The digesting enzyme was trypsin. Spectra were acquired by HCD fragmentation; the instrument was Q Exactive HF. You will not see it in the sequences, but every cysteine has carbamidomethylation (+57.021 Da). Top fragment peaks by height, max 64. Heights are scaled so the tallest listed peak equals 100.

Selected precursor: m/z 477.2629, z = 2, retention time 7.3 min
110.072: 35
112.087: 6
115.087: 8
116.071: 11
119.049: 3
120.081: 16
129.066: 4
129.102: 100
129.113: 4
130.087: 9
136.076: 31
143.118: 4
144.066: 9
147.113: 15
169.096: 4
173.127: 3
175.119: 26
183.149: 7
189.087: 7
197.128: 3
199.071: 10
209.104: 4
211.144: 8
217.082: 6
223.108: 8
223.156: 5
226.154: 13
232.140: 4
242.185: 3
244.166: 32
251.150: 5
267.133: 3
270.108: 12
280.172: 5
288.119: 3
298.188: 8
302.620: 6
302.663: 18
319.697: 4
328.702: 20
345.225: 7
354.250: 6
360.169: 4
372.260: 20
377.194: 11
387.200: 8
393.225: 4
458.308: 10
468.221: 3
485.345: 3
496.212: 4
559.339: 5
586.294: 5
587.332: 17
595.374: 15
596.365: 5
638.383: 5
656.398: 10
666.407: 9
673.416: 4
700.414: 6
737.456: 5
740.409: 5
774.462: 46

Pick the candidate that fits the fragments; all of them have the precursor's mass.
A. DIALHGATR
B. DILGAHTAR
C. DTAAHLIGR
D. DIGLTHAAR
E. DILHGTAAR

C; DTAAHLIGR. Series b and y, matched ions: 1 for A, 1 for B, 10 for C, 1 for D and 1 for E.

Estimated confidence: firm, 99%
Peak identities:
- immonium H, 110.072
- immonium R-NH3, 112.087
- immonium R, 129.113
- y1+, 175.119
- a2+, 189.087
- b2-H2O+, 199.071
- b2+, 217.082
- y2+, 232.140
- b3-H2O+, 270.108
- b3+, 288.119
- y5++, 298.188
- y3+, 345.225
- internal AAHL, 393.225
- y4+, 458.308
- a5+, 468.221
- b5+, 496.212
- y5+, 595.374
- y6+, 666.407